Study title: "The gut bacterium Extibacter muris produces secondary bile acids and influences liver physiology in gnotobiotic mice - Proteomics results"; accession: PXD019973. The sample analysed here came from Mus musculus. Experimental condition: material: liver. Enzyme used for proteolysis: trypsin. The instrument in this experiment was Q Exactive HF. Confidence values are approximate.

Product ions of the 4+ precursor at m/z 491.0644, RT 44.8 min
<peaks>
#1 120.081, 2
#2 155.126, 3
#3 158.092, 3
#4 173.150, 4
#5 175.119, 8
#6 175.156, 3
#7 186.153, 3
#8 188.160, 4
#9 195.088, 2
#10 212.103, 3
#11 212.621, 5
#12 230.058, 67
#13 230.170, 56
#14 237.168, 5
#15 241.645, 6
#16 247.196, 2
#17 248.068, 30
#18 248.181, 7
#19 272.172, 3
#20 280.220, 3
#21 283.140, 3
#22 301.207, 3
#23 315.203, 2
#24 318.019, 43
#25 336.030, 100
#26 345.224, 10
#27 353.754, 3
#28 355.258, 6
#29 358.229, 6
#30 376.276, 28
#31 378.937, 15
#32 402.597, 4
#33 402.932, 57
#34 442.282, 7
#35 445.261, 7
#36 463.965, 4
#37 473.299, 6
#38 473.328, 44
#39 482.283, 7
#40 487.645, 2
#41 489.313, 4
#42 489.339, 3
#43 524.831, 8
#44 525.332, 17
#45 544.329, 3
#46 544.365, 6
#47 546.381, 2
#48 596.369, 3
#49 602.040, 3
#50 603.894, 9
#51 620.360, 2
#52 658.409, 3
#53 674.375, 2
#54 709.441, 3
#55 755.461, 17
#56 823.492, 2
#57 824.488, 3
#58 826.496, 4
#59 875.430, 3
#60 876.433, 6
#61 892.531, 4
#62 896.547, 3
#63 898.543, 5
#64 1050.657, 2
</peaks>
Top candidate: [+229.1629]-K[+229.1629]FK[+229.1629]DPNAPK[+229.1629]
Conf.: 0.99
Runners-up: nothing close
Theoretical neutral mass: 1960.2281 Da | Precursor error: +0.2 ppm | Intensity explained: 35% | Bond coverage: 6 of 8 | Precursor neutral mass: 1960.228 Da
Fragment ions:
- 376.276: y1+
- 473.328: y2+
- 237.168: y2++
- 544.365: y3+
- 658.409: y4+
- 755.461: y5+
- 546.381: b3++
- 603.894: b4++
- 402.932: b4+++
- 709.441: b6++
- 473.299: b6+++
- 283.140: internal PNA
- 620.360: internal FK[+229.1629]D
- 120.081: imm(F)
- 230.170: tag ion
Probable second peptide in the scan: [+229.1629]-QSVESDIHGLR, charge 3, m/z 490.60; its peaks: y1+ 175.119, y3+ 345.224, b2+ 445.261, y4+ 482.283, b3+ 544.329, b6+ 875.430